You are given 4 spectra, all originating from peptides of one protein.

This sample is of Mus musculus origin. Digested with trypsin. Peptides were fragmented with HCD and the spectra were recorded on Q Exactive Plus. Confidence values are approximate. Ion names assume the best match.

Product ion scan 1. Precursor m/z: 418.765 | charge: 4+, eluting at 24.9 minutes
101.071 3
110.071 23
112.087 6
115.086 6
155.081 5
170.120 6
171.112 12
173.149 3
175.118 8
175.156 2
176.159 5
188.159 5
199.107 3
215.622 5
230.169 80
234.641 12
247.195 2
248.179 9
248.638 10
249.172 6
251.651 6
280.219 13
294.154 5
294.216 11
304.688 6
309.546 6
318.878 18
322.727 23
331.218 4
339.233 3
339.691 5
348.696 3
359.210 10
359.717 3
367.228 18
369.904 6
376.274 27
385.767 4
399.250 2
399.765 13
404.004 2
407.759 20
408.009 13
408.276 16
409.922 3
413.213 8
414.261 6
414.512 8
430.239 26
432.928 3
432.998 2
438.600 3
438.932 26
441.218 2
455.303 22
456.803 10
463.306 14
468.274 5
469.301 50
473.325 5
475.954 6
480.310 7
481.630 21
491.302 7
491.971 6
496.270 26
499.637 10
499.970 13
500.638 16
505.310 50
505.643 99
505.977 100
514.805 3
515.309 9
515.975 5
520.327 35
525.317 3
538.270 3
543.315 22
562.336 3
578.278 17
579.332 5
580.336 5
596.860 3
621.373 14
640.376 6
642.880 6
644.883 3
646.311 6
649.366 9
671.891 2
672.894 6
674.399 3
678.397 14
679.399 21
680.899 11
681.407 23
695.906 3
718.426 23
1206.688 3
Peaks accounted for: {"376.27": "y1 +K[TMT6plex]", "463.31": "y2 +S", "520.33": "y3 +G", "621.37": "y4 +T", "718.43": "y5 +P", "359.72": "y5++", "514.81": "y8++ +PGR", "543.32": "y9++ +G", "294.22": "b1++ +[TMT6plex]-K[TMT6plex]", "322.73": "b2++ +G", "399.77": "b4++ +PG", "318.88": "b5+++ +R", "432.93": "b9+++", "469.30": "b5-NH3++", "596.86": "b8-NH3++", "640.38": "b9-NH3++", "414.26": "precursor-H2O++++", "414.51": "precursor-NH3++++", "112.09": "R-NH3 immonium", "230.17": "cleaved tag"}
Likeliest peptide: [TMT6plex]-K[TMT6plex]GPGRPTGSK[TMT6plex] (high)

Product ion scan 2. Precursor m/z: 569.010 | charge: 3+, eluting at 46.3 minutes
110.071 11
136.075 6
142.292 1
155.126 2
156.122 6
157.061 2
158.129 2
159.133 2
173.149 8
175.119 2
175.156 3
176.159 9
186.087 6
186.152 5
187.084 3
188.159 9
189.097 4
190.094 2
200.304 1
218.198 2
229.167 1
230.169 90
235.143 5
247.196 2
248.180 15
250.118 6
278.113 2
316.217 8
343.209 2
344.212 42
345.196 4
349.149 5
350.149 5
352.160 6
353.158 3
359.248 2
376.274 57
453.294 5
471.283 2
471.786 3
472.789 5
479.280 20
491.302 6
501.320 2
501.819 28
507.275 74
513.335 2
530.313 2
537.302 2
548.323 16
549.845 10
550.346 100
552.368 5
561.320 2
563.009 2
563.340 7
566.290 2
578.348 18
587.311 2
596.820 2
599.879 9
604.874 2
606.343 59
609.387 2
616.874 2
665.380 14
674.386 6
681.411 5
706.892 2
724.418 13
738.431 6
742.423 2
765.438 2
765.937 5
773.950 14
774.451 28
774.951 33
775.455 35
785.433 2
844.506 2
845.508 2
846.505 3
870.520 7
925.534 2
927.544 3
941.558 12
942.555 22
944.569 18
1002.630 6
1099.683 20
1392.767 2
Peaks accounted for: {"376.27": "y1 +K[TMT6plex]", "491.30": "y2 +D", "548.32": "y3 +G", "453.29": "y4++ +K[TMT6plex]", "1002.63": "y5 +P", "501.82": "y5++", "1099.68": "y6 +P", "550.35": "y6++", "599.88": "y7++ +V", "681.41": "y8++ +Y", "344.21": "b1 +[TMT6plex]-N", "507.28": "b2 +Y", "606.34": "b3 +V", "665.38": "b8++", "359.25": "y1-NH3", "530.31": "y3-H2O", "316.22": "a1", "479.28": "a2", "578.35": "a3", "563.01": "precursor-H2O+++", "563.34": "precursor-NH3+++", "552.37": "internal PPK[TMT6plex]", "609.39": "internal PPK[TMT6plex]G", "724.42": "internal PPK[TMT6plex]GD", "136.08": "Y immonium", "230.17": "cleaved tag"}
Likeliest peptide: [TMT6plex]-NYVPPK[TMT6plex]GDK[TMT6plex] (high)

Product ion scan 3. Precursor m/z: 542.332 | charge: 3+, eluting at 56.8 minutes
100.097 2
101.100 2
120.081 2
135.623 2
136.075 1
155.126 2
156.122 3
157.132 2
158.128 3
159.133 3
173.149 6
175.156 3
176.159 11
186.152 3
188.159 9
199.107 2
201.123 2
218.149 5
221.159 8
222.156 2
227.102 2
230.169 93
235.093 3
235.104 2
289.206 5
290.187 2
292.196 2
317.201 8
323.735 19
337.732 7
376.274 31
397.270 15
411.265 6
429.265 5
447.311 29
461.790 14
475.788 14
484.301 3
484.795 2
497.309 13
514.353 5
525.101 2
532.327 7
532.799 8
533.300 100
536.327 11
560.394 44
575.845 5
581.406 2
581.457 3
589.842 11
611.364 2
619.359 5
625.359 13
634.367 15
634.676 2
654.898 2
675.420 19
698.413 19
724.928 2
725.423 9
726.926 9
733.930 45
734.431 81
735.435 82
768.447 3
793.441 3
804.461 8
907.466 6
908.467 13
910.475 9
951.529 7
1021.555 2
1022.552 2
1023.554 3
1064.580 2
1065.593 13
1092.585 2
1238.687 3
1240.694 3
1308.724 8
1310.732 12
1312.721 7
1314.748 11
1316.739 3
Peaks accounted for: {"376.27": "y1 +K[TMT6plex]", "447.31": "y2 +A", "560.39": "y3 +L", "675.42": "y4 +D", "804.46": "y5 +E", "951.53": "y6 +F", "654.90": "y7++ +K[TMT6plex]", "317.20": "b1 +[TMT6plex]-S", "337.73": "b2++ +K[TMT6plex]", "411.27": "b3++ +F", "475.79": "b4++ +E", "1065.59": "b5 +D", "533.30": "b5++", "589.84": "b6++ +L", "625.36": "b7++ +A", "289.21": "a1", "536.33": "precursor-H2O+++", "120.08": "F immonium", "230.17": "cleaved tag"}
Likeliest peptide: [TMT6plex]-SK[TMT6plex]FEDLAK[TMT6plex] (high)

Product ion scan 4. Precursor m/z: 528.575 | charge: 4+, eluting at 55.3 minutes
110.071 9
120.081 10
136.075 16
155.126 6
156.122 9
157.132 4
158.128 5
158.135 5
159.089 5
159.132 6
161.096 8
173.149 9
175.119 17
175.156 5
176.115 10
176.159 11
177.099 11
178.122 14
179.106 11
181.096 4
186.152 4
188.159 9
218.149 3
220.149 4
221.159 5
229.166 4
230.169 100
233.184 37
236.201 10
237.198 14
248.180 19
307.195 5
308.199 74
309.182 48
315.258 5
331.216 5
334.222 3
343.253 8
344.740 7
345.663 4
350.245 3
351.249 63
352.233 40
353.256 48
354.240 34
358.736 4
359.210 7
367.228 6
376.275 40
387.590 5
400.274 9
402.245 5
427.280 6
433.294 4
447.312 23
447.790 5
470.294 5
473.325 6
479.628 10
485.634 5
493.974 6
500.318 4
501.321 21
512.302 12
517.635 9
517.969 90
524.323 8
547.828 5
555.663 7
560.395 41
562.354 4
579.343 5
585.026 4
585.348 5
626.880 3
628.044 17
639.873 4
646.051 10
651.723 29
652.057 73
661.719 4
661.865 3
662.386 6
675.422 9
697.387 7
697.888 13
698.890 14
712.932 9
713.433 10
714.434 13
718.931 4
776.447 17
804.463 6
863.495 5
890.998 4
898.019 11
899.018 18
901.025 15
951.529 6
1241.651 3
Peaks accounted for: {"376.28": "y1 +K[TMT6plex]", "447.31": "y2 +A", "560.40": "y3 +L", "675.42": "y4 +D", "804.46": "y5 +E", "951.53": "y6 +F", "585.03": "y9+++ +K[TMT6plex]SK[TMT6plex]", "359.21": "b1 +[TMT6plex]-E", "358.74": "b2++ +K[TMT6plex]", "387.59": "b4+++ +SK[TMT6plex]", "718.93": "b6++ +FE", "479.63": "b6+++", "776.45": "b7++ +D", "517.97": "b7+++", "555.66": "b8+++ +L", "579.34": "b9+++ +A", "331.22": "a1", "524.32": "precursor-NH3++++", "120.08": "F immonium", "230.17": "cleaved tag"}
Likeliest peptide: [TMT6plex]-EK[TMT6plex]SK[TMT6plex]FEDLAK[TMT6plex] (high)

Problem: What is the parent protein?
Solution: High mobility group protein B2 (Hmgb2, P30681).

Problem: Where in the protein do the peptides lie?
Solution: EKSKFEDLAK (56-65), SKFEDLAK (58-65), NYVPPKGDK (77-85), KGPGRPTGSK (173-182).

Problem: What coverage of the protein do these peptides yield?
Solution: The protein has 210 residues and they cover 29 of them (14%).